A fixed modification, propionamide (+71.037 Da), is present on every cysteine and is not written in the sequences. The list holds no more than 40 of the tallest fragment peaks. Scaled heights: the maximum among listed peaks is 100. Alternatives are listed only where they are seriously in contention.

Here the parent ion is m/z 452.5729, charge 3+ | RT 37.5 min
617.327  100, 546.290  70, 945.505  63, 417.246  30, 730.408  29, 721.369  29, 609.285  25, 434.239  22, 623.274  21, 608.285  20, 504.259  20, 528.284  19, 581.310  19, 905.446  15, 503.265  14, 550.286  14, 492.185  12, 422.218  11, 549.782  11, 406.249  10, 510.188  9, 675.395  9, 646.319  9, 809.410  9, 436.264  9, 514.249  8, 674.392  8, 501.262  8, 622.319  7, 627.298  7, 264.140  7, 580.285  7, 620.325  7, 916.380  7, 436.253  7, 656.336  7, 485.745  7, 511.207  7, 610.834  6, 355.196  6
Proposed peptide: EKPPCLAELER, probability 99%
Modified residues: only the fixed ones; Calculated mass: 1354.6915 Da; Intensity explained: 51%; Organism: Homo sapiens; Measured neutral mass: 1354.697 Da
Fragment matches: 617.327 (y5), 546.290 (y4), 417.246 (y3), 730.408 (y6), 721.369 (b6-H2O), 434.239 (b4-H2O), 608.285 (b5-H2O), 528.284 (y4-H2O), 550.286 (y9^2+ iso1), 549.782 (y9^2+), 501.262 (y8^2+), 355.196 (b3)

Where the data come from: Organism: Homo sapiens. Conditions of this sample: material: cerebral cortex; clinical group: Alzheimer disease; extract: sarkosyl-insoluble fraction. The proteins had been digested by trypsin. Measurements were performed with timsTOF Pro as the instrument.